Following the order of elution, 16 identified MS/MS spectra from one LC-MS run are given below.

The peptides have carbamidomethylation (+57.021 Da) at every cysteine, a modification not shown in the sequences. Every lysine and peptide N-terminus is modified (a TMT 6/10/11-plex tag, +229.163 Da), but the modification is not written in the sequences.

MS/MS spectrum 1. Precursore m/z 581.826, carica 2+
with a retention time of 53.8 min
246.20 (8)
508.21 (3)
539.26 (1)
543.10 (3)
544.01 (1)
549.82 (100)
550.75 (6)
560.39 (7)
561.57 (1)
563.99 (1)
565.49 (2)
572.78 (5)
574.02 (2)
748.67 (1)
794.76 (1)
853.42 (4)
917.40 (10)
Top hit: LM(ox)AQVEAR
Estimated probability: 0.90
Alternatives: nothing close
Mods: oxidation on M2
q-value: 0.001
Annotation:
ion	m/z
b6	917.40
y2	246.20
precursor-H2O²⁺	572.78

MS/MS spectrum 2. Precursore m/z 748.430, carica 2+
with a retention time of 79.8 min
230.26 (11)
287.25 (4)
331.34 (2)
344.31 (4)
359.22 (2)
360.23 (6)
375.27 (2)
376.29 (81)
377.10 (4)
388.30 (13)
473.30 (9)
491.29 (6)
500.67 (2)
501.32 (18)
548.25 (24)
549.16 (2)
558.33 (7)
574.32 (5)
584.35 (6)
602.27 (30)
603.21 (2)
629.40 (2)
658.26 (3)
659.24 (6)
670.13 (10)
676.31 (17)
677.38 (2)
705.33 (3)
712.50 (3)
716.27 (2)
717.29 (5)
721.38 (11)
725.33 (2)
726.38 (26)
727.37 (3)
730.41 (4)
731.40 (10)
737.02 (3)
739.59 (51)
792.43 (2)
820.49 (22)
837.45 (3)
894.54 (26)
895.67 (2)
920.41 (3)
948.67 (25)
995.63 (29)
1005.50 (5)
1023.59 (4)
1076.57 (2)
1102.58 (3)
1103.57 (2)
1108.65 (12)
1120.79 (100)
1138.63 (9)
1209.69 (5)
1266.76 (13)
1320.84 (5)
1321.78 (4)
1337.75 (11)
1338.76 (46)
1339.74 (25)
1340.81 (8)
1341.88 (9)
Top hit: GTLTFAQGDK
Estimated probability: 0.99
Alternatives: nothing close
Mods: only the fixed ones
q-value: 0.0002
Annotation:
ion	m/z
b9	1120.79
y1	376.29
precursor-H2O²⁺	739.59
b4	602.27
y7	995.63
y6	894.54
b7	948.67
y3	548.25
b6	820.49
b3	501.32
y4	676.31
b2	388.30
y8	1108.65
a5	721.38
b5-H2O	731.40
a3 or y2-H2O	473.30
b4-H2O	584.35
y2	491.29
a2	360.23
y4-NH3	659.24
y9	1209.69
a4	574.32
b8	1005.50
y5-NH3	730.41
b1	287.25
y1 M+1	377.10
b9-H2O	1102.58
y4-H2O	658.26
y4 M+1	677.38
a6	792.43
y1-NH3	359.22
b4 M+1	603.21
y3 M+1	549.16
y6 M+1	895.67

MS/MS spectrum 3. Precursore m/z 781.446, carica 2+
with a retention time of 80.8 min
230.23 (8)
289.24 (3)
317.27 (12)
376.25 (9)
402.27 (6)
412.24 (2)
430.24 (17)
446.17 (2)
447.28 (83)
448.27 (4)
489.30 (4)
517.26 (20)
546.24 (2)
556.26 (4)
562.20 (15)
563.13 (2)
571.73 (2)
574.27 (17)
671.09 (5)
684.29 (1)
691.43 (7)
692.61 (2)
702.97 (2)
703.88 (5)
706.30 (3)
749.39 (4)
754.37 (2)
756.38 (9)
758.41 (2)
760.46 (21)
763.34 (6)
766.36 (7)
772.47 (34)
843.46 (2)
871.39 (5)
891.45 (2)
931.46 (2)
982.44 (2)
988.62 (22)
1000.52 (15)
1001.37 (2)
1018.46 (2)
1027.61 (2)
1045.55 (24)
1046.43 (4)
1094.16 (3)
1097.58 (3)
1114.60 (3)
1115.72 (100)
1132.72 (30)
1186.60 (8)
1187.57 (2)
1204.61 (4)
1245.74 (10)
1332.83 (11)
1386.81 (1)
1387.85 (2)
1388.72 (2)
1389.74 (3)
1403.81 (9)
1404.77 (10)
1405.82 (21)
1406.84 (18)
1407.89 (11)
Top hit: SLSGPLSEDAK
Estimated probability: 0.99
Alternatives: nothing close
Mods: only the fixed ones
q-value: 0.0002
Annotation:
ion	m/z
b9	1115.72
y2	447.28
precursor-H2O²⁺	772.47
y9	1132.72
y8	1045.55
y7	988.62
y5-H2O	760.46
b3	517.26
b2	430.24
b4	574.27
b8	1000.52
y3	562.20
b1	317.27
y10	1245.74
a6	756.38
y1	376.25
b10	1186.60
y4	691.43
b6-H2O	766.36
a2	402.27
b7	871.39
a3	489.30
y2 M+1	448.27
b4-H2O	556.26
y8 M+1	1046.43
b9-H2O	1097.58
a1	289.24
y9-H2O	1114.60
y3 M+1	563.13
y6²⁺	446.17
y6	891.45
b2-H2O	412.24
b8 M+1	1001.37
y4 M+1	692.61
y8-H2O	1027.61
b8-H2O	982.44
b10 M+1	1187.57

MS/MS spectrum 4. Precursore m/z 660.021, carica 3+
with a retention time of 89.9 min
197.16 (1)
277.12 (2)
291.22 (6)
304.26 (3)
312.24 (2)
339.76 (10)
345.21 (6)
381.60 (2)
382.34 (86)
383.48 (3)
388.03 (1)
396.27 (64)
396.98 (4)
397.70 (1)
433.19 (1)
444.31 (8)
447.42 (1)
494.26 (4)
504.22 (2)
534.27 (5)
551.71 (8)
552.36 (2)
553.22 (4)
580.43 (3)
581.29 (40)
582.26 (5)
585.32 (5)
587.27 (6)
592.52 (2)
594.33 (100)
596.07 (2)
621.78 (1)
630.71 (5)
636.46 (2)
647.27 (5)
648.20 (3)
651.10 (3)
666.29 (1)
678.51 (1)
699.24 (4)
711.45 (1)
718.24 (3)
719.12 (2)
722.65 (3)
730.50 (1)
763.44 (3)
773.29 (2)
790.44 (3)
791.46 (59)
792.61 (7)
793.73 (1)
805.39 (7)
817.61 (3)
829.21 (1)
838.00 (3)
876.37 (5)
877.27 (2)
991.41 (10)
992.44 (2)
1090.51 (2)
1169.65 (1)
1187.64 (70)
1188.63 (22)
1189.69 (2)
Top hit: DVHPIPVDASALTEER
Estimated probability: 0.99
Alternatives: nothing close
Mods: only the fixed ones
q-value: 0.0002
Annotation:
ion	m/z
y11²⁺	594.33
y11	1187.64
b5²⁺	396.27
b5	791.46
b3	581.29
y11 M+1	1188.63
y9	991.41
b4²⁺	339.76
b2	444.31
b8²⁺	551.71
y7	805.39
b5 M+1	792.61
b1	345.21
b3²⁺	291.22
b9²⁺	587.27
y8	876.37
b3 M+1	582.26
y11-H2O²⁺	585.32
y4	534.27
y5	647.27
b7²⁺	494.26
y2	304.26
y12²⁺	651.10
b14²⁺	838.00
a5	763.44
y6	718.24
y15²⁺	817.61
y10	1090.51
y9 M+1	992.44
y8 M+1	877.27

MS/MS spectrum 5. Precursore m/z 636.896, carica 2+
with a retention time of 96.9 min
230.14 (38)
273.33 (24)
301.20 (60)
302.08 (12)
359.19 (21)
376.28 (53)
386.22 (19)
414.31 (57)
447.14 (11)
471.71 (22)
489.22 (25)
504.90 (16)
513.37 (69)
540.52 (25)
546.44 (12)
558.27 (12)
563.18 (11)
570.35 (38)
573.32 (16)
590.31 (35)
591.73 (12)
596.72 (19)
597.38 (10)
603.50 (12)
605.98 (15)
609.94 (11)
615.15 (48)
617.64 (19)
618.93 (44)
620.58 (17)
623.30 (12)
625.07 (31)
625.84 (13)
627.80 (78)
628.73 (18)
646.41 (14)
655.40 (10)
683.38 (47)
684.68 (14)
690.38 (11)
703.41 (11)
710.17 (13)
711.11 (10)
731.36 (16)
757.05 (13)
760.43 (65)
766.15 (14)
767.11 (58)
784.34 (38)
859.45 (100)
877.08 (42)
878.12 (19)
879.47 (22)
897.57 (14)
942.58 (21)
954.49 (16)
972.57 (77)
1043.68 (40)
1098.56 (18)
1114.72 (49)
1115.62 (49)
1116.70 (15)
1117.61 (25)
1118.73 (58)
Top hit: AIVGITLGGSR
Estimated probability: 0.99
Alternatives: nothing close
Mods: only the fixed ones
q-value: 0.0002
Annotation:
ion	m/z
y9	859.45
precursor-H2O²⁺	627.80
y10	972.57
b3	513.37
y8	760.43
b1	301.20
b2	414.31
y4	376.28
b5	683.38
b4	570.35
y6	590.31
y5	489.22
a1	273.33
y4-NH3	359.19
a2	386.22
b10	1098.56
y6-NH3	573.32
b8 or y10-H2O	954.49
b7	897.57
y7	703.41

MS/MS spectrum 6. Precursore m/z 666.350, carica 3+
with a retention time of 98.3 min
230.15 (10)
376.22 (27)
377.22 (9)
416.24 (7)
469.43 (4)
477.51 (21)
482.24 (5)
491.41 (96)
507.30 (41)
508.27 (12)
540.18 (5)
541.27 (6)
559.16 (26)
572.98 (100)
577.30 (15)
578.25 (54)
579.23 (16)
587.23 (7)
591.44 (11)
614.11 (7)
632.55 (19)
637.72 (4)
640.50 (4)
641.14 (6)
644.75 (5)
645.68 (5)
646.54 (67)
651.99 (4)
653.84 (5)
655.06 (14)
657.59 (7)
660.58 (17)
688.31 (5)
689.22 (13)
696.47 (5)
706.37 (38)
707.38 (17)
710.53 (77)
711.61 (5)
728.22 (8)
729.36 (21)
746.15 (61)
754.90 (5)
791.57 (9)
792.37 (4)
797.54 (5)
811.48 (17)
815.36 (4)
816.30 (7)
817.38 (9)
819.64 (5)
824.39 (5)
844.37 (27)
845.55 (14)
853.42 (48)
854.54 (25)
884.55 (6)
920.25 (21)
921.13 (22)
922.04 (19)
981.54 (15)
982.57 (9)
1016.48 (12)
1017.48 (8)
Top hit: WPTTEHYFQAMK
Estimated probability: 0.99
Alternatives: nothing close
Mods: only the fixed ones
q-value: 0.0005
Annotation:
ion	m/z
b7²⁺	572.98
b6²⁺	491.41
b9²⁺	710.53
b8²⁺	646.54
b10²⁺	746.15
y3	578.25
y5	853.42
y2	507.30
y4	706.37
b5	844.37
y1	376.22
y5 M+1	854.54
y4 M+1	707.38
b11²⁺	811.48
precursor-H2O³⁺	660.58
y3 M+1	579.23
y7²⁺	577.30
b6	981.54
b5 M+1	845.55
y2 M+1	508.27
y6	1016.48
y1 M+1	377.22
y11²⁺	791.57
b6 M+1	982.57
y6 M+1	1017.48
b1	416.24
b6-H2O²⁺	482.24
y4-H2O	688.31

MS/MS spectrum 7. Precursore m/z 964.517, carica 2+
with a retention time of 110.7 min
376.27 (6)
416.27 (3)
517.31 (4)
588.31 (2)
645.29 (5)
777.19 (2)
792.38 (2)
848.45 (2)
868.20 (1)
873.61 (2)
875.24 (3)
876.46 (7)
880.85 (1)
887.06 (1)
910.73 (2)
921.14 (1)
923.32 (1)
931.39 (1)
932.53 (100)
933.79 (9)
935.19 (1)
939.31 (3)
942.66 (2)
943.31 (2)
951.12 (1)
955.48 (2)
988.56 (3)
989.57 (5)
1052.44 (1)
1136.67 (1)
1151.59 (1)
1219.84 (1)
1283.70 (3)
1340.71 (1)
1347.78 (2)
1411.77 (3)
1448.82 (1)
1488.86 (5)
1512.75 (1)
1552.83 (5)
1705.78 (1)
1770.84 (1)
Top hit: GETPYVIM(ox)FGPDK
Estimated probability: 0.99
Alternatives: nothing close
Mods: oxidation on M8
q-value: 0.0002
Annotation:
ion	m/z
b6	876.46
y1	376.27
b7	989.57
b12	1552.83
y4	645.29
b3	517.31
y10	1411.77
b9	1283.70
b2	416.27
a6	848.45
precursor-H2O²⁺	955.48
y3	588.31
b8	1136.67
b10	1340.71

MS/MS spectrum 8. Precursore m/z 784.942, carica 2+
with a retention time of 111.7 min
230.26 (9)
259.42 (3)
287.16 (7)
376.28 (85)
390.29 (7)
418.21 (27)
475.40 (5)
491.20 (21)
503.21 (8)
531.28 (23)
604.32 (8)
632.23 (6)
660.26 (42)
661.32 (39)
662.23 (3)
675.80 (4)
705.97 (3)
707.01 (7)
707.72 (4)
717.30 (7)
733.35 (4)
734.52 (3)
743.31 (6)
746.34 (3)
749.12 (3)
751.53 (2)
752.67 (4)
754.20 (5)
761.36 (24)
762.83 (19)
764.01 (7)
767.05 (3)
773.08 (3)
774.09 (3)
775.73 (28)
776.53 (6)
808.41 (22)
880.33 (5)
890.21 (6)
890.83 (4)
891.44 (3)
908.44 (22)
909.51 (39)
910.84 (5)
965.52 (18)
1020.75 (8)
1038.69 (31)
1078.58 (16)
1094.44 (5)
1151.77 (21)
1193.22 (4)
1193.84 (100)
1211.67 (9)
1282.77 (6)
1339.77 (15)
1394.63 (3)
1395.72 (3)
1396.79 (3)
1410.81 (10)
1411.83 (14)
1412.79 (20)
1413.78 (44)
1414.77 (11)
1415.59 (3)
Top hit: GMIETFGIDK
Estimated probability: 0.99
Alternatives: nothing close
Mods: only the fixed ones
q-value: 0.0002
Annotation:
ion	m/z
y1	376.28
b4	660.26
y6	909.51
y7	1038.69
precursor-H2O²⁺	775.73
b2	418.21
b5	761.36
b3	531.28
y5	808.41
b6	908.44
y2	491.20
y8	1151.77
b7	965.52
b8	1078.58
a3	503.21
y3	604.32
b1	287.16
a2	390.29
y9	1282.77
b5-H2O	743.31
a5	733.35

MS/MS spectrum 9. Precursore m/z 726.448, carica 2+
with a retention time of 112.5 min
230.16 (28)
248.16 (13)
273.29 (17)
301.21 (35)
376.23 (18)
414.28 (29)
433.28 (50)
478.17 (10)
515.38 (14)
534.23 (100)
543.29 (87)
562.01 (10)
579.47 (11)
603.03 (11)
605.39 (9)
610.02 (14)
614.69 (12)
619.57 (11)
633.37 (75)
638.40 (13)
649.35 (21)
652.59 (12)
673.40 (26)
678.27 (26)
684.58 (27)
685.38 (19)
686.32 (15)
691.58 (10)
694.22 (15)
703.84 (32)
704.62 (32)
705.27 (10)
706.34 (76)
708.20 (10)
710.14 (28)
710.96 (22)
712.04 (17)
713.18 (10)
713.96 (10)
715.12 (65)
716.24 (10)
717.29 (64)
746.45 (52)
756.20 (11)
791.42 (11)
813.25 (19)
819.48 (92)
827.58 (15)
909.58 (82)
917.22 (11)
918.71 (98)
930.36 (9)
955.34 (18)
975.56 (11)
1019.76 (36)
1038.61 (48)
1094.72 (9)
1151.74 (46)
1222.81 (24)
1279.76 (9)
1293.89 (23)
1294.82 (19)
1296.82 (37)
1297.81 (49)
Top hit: ALEYLVTGK
Estimated probability: 0.99
Alternatives: nothing close
Mods: only the fixed ones
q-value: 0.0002
Annotation:
ion	m/z
y3	534.23
b5	819.48
b3	543.29
y6	909.58
b4	706.34
y4	633.37
precursor-H2O²⁺	717.29
y5	746.45
y2	433.28
y7	1038.61
y8	1151.74
b1	301.21
b2	414.28
y1	376.23
a1	273.29
a3	515.38

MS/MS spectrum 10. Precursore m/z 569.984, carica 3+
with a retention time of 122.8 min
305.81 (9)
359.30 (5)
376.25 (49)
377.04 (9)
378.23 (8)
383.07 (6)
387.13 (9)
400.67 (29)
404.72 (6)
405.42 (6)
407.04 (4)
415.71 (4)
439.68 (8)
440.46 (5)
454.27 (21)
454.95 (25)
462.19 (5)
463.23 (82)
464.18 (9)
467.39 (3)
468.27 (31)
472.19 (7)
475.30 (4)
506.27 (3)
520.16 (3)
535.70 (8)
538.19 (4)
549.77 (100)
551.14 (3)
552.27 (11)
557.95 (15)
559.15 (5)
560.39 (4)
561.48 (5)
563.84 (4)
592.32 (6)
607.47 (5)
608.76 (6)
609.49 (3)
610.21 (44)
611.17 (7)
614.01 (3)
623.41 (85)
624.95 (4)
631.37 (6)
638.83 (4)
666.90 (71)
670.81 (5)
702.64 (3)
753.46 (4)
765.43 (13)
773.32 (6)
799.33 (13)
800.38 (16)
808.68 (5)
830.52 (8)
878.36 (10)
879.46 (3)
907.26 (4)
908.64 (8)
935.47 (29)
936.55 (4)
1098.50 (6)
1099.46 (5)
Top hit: EFTSALGYFSK
Estimated probability: 0.99
Alternatives: nothing close
Mods: only the fixed ones
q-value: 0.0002
Annotation:
ion	m/z
b8²⁺	549.77
b9²⁺	623.41
y2	463.23
b10²⁺	666.90
y1	376.25
y3	610.21
b7²⁺	468.27
b7	935.47
b5	765.43
b6	878.36
y4²⁺	387.13
y2 M+1	464.18
y3²⁺	305.81
b6²⁺	439.68
y5	830.52
y6²⁺	472.19
y3 M+1	611.17
b8	1098.50
y4	773.32
y3-H2O	592.32
b3	607.47
b8 M+1	1099.46
y5²⁺	415.71
b7 M+1	936.55
b6 M+1	879.46
b2	506.27

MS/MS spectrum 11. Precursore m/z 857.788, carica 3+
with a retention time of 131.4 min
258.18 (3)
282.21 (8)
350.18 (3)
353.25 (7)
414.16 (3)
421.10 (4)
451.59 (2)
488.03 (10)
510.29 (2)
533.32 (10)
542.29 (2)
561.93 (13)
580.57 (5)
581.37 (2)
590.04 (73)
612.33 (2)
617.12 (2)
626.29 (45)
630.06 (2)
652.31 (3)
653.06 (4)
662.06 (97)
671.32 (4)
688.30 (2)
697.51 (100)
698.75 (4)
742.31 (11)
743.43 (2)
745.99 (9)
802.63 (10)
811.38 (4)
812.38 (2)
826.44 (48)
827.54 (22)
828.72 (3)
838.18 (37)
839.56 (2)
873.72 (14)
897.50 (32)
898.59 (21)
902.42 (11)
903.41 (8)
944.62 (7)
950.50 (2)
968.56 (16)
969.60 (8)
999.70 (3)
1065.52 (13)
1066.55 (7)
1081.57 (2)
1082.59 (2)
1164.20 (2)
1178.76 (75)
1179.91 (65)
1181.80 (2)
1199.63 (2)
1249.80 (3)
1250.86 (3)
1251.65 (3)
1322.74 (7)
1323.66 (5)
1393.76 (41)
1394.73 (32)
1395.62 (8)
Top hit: ALQEACYGEAAPLAAPVAEALAR
Estimated probability: 0.99
Alternatives: nothing close
Mods: only the fixed ones
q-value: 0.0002
Annotation:
ion	m/z
b11²⁺	697.51
b10²⁺	662.06
y12	1178.76
y12²⁺	590.04
y12 M+1	1179.91
y8	826.44
b9²⁺	626.29
b11	1393.76
b14²⁺	838.18
b11 M+1	1394.73
y9	897.50
y8 M+1	827.54
y9 M+1	898.59
y10	968.56
b15²⁺	873.72
b8²⁺	561.93
b7	1065.52
b6	902.42
b5	742.31
b13²⁺	802.63
b12²⁺	745.99
y10 M+1	969.60
b7 M+1	1066.55
b10	1322.74
b10 M+1	1323.66
b4	671.32
y13	1249.80
y10-H2O	950.50
b11-H2O²⁺	688.30
y11	1081.57
b5 M+1	743.43
y6-H2O	612.33

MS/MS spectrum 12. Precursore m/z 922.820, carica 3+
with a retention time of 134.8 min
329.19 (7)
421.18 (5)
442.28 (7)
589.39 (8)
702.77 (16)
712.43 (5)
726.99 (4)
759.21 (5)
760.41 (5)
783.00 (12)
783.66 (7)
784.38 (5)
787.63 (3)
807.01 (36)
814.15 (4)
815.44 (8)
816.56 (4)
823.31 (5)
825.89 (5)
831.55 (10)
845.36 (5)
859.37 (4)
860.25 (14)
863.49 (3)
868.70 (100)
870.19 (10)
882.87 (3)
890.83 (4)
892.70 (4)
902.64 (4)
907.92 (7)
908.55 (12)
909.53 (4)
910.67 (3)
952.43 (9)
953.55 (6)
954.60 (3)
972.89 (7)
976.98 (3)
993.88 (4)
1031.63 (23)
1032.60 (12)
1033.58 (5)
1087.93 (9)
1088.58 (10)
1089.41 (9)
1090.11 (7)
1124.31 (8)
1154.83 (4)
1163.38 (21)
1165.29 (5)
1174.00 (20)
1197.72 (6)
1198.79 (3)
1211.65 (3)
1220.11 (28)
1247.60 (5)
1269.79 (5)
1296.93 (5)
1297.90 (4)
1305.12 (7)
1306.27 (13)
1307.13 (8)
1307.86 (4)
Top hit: VIFLLTDGQVNNRDECIEFVR
Estimated probability: 0.99
Alternatives: nothing close
Mods: only the fixed ones
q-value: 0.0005
Annotation:
ion	m/z
y14²⁺	868.70
b7	1031.63
y19²⁺	1163.38
b18²⁺	1174.00
b7 M+1	1032.60
b8	1088.58
y7	952.43
b3	589.39
b2	442.28
b14²⁺	907.92
b1	329.19
y7 M+1	953.55
y3	421.18
y6	823.31

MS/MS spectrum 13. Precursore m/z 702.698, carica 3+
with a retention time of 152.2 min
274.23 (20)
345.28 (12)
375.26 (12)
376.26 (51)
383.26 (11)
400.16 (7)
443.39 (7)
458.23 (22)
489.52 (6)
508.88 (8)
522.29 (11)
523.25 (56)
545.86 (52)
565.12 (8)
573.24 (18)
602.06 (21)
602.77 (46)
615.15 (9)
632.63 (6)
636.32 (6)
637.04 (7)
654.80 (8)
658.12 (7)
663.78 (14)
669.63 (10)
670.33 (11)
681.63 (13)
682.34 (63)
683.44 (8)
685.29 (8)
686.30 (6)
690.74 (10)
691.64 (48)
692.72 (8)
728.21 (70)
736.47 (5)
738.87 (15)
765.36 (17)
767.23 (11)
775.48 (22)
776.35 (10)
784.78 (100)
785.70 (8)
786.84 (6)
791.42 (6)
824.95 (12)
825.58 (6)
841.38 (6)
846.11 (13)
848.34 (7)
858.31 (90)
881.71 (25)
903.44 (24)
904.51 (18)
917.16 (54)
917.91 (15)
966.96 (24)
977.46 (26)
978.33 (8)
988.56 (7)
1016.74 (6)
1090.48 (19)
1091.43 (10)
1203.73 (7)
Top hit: M(ox)LDDAGELIQAMDLAVR
Estimated probability: 0.90
Alternatives: nothing close
Mods: oxidation on M1
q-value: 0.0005
Annotation:
ion	m/z
b15²⁺	917.16
b8²⁺	545.86
b9²⁺	602.77
b7	977.46
b14²⁺	881.71
b16²⁺	966.96
y8	903.44
y4	458.23
y7	775.48
y2	274.23
b8	1090.48
y5	573.24
b13²⁺	824.95
y3	345.28
b12²⁺	767.23
y7 M+1	776.35
b8 M+1	1091.43
b7 M+1	978.33
y10²⁺	565.12
y9²⁺	508.88
y8-H2O²⁺	443.39
b9	1203.73
b6	848.34
b5	791.42

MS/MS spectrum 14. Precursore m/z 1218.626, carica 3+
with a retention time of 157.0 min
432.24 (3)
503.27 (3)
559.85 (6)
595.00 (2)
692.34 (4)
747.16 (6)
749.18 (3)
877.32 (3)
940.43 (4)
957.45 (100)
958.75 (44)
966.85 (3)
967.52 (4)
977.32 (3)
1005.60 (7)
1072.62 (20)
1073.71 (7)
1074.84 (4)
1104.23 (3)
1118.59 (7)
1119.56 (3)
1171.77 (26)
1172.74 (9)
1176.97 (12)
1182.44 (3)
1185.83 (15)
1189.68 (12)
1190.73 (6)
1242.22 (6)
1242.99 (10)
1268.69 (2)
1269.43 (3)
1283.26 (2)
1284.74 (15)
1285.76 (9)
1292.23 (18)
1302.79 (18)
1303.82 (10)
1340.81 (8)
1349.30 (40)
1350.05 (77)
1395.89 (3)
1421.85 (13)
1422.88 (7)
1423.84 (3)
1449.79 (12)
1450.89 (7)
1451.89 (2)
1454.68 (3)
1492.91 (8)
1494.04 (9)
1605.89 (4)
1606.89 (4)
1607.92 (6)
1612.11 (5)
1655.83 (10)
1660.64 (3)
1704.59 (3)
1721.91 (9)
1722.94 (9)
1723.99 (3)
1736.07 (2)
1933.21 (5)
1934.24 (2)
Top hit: DSPYGQQLAIFGTNPTEIAHLVDPLANQVCR
Estimated probability: 0.99
Alternatives: nothing close
Mods: only the fixed ones
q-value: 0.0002
Annotation:
ion	m/z
y8	957.45
b23²⁺	1349.30
y10	1171.77
y9	1072.62
b10	1302.79
b20²⁺	1185.83
y11	1284.74
y12	1421.85
b9	1189.68
b11	1449.79
y21²⁺ or b20-H2O²⁺	1176.97
y30²⁺	1655.83
b10 M+1	1303.82
b14	1721.91
y13 M+1	1494.04
y10 M+1	1172.74
b14 M+1	1722.94
y13	1492.91
b8	1118.59
y9 M+1	1073.71
b11 M+1	1450.89
y12 M+1	1422.88
b7	1005.60
b9 M+1	1190.73
b21²⁺	1242.22
b13	1607.92
y13²⁺	747.16
y29²⁺	1612.11
y17	1933.21
y14	1605.89
y14 M+1	1606.89
b4	692.34
b8 M+1	1119.56
b2	432.24
b29²⁺	1660.64
y17 M+1	1934.24
y23²⁺	1268.69

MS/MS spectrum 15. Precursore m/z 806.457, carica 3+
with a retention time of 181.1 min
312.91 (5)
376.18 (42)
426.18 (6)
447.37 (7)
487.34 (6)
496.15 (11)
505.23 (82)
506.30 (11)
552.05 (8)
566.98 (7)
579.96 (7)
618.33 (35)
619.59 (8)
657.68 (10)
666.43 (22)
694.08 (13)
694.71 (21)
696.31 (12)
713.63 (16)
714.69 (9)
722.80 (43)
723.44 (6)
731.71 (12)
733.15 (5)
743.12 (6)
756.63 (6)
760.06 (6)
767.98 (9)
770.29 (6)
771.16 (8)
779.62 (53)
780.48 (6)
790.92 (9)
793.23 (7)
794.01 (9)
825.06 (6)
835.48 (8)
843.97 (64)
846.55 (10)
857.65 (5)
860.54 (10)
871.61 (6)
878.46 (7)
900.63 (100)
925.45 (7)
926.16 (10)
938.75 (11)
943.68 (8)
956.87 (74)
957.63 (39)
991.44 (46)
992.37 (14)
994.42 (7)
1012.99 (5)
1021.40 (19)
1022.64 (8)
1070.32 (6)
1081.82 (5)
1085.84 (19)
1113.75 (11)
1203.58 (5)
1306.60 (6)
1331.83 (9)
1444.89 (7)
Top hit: AFMNANLPNELIELLEK
Estimated probability: 0.99
Alternatives: nothing close
Mods: only the fixed ones
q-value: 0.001
Annotation:
ion	m/z
b14²⁺	900.63
y2	505.23
b15²⁺	956.87
b13²⁺	843.97
b12²⁺	779.62
b7	991.44
b11²⁺	722.80
y1	376.18
y3	618.33
b10²⁺	666.43
b16²⁺	1021.40
b7 M+1	992.37
b7²⁺	496.15
y2 M+1	506.30
y5	860.54
b6	878.46

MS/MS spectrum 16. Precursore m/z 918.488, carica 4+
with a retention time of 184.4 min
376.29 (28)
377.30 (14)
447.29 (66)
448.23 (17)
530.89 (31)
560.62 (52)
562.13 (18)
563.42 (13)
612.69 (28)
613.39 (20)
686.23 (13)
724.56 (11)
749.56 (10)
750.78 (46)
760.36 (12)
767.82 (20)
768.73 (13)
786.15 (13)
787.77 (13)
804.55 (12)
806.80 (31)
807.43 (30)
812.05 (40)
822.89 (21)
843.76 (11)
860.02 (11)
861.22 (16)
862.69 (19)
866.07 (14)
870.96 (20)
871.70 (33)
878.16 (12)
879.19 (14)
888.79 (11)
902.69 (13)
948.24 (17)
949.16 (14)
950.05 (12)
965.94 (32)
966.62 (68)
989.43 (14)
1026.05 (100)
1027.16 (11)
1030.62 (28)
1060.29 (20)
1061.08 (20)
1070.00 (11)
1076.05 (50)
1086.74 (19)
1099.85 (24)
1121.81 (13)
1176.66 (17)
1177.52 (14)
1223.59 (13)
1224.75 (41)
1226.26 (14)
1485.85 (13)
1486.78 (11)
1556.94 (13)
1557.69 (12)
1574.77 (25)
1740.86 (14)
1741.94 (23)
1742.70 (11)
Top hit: FANPTGTAAYFELQPIVSPFGDGISDWIAK
Estimated probability: 0.99
Alternatives: nothing close
Mods: only the fixed ones
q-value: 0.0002
Annotation:
ion	m/z
y2	447.29
y3	560.62
y20²⁺	1224.75
y16²⁺	965.94
b9²⁺	530.89
y1	376.29
b18-H2O²⁺ or b9	1060.29
y18²⁺	1086.74
b3	562.13
y14²⁺ or y5	861.22
b8	989.43
b14	1740.86
b10	1223.59
b5	760.36

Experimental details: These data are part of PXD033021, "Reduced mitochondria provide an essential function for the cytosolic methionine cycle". Derived from Paratrimastix pyriformis. Proteins were digested with trypsin. Fragmentation: CID; instrument: Orbitrap Fusion. Expect fragment mass errors of up to 0.5 m/z.